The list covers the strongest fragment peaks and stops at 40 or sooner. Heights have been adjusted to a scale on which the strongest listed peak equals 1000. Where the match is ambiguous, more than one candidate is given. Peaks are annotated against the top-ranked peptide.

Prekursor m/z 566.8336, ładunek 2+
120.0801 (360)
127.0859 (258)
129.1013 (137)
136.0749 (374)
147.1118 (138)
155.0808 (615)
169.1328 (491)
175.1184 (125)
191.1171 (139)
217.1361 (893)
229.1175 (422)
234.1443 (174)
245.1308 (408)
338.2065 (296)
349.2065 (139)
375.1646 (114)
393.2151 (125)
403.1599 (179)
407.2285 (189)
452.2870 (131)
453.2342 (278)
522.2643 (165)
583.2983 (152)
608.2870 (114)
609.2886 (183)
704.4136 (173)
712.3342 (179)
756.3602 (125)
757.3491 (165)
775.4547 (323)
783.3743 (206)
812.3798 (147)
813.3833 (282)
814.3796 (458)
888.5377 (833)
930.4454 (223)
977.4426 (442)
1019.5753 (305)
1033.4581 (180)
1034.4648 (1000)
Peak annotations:
147.11	y1 +K
349.21	y3 +TT
704.41	y6 +EIL
775.45	y7 +A
888.54	y8 +L
1019.58	y9 +M
245.13	b2 +IM
129.10	y1-H2O
217.14	a2
Candidate peptides:
* IMLAEILTTK, 99%
Modified residues: none | Calculated monoisotopic mass: 1131.6573 Da | Matched intensity: 29% | Bond coverage: 6 of 9 | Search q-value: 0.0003 | Order not shown by the fragments: E5-L7

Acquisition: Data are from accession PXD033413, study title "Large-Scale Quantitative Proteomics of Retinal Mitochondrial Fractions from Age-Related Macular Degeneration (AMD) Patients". The biological source of the sample is Homo sapiens. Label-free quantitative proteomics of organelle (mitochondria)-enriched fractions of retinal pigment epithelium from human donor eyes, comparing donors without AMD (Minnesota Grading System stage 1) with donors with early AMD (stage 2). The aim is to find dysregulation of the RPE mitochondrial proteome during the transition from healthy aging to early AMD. Peptides were produced with trypsin as the protease. Data were collected on Orbitrap Fusion Lumos.